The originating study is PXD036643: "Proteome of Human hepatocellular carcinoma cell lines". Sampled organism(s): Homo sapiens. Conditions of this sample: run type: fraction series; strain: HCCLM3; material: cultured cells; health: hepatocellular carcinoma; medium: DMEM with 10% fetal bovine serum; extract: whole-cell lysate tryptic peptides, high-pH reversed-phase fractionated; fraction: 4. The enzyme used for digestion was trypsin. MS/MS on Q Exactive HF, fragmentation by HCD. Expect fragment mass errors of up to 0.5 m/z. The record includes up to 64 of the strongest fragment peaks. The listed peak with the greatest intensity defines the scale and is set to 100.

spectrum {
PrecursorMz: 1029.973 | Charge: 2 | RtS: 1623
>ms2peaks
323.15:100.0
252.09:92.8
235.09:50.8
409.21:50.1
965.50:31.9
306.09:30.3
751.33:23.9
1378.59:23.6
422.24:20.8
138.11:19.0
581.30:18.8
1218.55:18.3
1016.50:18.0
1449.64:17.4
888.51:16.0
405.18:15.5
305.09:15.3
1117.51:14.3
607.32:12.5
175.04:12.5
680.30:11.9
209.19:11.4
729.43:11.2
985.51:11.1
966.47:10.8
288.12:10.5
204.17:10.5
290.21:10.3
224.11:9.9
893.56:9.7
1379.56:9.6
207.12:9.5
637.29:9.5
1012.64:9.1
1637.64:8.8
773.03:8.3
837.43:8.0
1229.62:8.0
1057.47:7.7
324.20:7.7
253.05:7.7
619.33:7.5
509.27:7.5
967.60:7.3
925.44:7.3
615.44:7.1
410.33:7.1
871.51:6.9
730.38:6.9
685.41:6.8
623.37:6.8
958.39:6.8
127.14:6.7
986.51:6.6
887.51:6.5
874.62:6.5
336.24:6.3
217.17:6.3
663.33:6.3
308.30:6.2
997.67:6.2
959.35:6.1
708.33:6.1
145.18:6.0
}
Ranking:
1) NHAVSTAC(cam)TTGAHAVGDSFR	very high
Backbone bonds with an ion: 15 of 19; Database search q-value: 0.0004; From protein: 3-oxoacyl-[acyl-carrier-protein] synthase, mitochondrial (OXSM, Q9NWU1); Species: Homo sapiens; Neutral mass: 2057.931 Da; Termini: one end was not made by the enzyme; Residues the ladder does not order: N1-H2, G11-A12, G16-D17, S18-F19
Explained peaks: 175.04 [y1], 409.21 [y3], 581.30 [y5], 680.30 [y6], 751.33 [y7], 888.51 [y8], 1016.50 [y10], 1117.51 [y11], 1218.55 [y12], 1378.59 [y13], 1449.64 [y14], 1637.64 [y16], 252.09 [b2], 323.15 [b3], 422.24 [b4], 509.27 [b5], 871.51 [y8-NH3], 235.09 [b2-NH3], 305.09 [b3-H2O], 306.09 [b3-NH3], 405.18 [b4-NH3], 925.44 [b9-NH3], 224.11 [a2], 410.33 [y3 isotope]